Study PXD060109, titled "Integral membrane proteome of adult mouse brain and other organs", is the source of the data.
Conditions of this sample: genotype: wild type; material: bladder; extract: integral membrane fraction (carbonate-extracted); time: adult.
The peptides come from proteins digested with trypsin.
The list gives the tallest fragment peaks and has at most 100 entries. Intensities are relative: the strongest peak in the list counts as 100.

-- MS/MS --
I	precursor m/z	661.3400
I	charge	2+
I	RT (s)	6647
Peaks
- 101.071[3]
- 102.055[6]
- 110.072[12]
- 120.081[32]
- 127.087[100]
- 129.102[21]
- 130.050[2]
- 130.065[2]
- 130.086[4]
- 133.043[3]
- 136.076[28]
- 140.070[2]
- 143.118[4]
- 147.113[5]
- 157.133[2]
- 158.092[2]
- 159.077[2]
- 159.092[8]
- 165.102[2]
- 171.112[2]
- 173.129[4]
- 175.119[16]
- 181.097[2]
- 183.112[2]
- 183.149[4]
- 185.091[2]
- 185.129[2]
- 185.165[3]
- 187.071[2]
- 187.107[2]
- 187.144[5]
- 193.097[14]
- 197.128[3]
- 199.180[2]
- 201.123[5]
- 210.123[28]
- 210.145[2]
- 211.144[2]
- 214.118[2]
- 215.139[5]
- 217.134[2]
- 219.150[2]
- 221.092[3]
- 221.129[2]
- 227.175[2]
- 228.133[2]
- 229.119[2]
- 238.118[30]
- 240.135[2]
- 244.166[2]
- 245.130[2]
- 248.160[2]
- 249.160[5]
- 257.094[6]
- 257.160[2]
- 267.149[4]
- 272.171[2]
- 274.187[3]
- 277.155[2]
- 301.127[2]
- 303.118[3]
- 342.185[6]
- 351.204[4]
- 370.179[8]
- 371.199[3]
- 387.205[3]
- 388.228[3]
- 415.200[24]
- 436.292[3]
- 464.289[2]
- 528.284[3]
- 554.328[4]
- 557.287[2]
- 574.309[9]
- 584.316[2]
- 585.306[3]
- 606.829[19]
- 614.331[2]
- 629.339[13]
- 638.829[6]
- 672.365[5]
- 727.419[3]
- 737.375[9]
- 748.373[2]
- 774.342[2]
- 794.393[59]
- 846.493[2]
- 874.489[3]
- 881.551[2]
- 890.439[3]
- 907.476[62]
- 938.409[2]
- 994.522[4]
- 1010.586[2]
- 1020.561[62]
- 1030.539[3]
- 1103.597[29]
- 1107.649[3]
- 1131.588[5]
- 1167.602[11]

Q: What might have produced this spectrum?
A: {"[+57.0215]-PM[+15.9949]ILGYWNVR": "high"}

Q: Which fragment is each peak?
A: 127.087 is a1; 136.076 is immonium Y; 143.118 is internal-LG-CO; 158.092 is y1-NH3; 159.092 is immonium W; 171.112 is internal-LG; 175.119 is y1; 193.097 is internal-GY-CO; 199.180 is internal-IL-CO; 214.118 is internal-NV; 221.092 is internal-GY; 227.175 is internal-IL; 238.118 is b2-CH4SO; 257.160 is y2-NH3; 274.187 is y2; 301.127 is internal-WN; 351.204 is b3-CH4SO; 371.199 is y3-NH3; 387.205 is a3; 388.228 is y3; 415.200 is b3; 464.289 is b4-CH4SO; 528.284 is b4; 557.287 is y4-NH3; 574.309 is y4; 585.306 is b5; 629.339 is parent-CH4SO^2+; 737.375 is y5; 748.373 is b6; 794.393 is y6; 907.476 is y7; 1020.561 is y8; 1103.597 is y9-CH4SO; 1167.602 is y9

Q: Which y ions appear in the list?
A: y1, y2, y3, y4, y5, y6, y7, y8 and y9.

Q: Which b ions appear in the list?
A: b3, b4, b5 and b6.

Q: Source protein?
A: Glutathione S-transferase Mu 1 (Gstm1, P10649), residues 2 to 11.

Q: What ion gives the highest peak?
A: The peak at m/z 127.087 comes from a1, that is, the first residue (P), charge 1+, minus CO.